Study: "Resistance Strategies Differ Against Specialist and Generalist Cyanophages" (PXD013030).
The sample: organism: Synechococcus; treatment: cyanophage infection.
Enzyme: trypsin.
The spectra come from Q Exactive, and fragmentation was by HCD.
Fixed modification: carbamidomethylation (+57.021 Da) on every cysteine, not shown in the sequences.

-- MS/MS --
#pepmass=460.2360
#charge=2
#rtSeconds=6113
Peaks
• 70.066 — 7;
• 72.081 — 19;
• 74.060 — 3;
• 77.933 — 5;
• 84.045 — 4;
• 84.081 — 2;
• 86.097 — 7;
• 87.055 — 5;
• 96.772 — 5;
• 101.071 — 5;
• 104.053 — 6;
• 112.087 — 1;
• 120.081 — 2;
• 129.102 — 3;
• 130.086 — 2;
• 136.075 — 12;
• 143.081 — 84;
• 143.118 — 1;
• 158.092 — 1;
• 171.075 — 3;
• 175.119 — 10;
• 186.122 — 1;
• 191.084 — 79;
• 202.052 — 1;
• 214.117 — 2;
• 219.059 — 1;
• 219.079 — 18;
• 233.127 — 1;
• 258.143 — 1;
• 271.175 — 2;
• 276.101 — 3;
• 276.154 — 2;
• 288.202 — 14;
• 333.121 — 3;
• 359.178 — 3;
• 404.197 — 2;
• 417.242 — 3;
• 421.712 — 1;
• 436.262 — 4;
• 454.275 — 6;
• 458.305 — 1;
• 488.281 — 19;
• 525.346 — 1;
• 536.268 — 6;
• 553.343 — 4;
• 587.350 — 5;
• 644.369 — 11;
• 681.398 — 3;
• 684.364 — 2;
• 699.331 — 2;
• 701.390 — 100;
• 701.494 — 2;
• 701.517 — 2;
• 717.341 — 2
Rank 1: SMGGVAELR
Assignment confidence: 99%
Modifications: none; Chemical formula: C37H66N12O13S; Precursor error: -2.0 ppm; Explained intensity: 62%; Bond coverage: 7 of 8; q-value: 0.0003
Fragment annotation: 701.390 y7, 191.084 a2, 488.281 y4, 72.081 imm V, 219.079 b2, 288.202 y2, 644.369 y6, 175.119 y1, 86.097 imm L/I, 104.053 imm M, 587.350 y5, 84.045 imm E-H2O, 276.101 b3, 333.121 b4, 417.242 y3, 271.175 y2-NH3, 214.117 int GGV, 684.364 y7-NH3, 158.092 y1-NH3, 112.087 imm R-NH3
Likely interfering peptide: RPVTVQYPYEK/3 at m/z 460.58, with 276.154 y2, 454.275 b4, 536.268 y4, 553.343 b5, 681.398 b6, 699.331 y5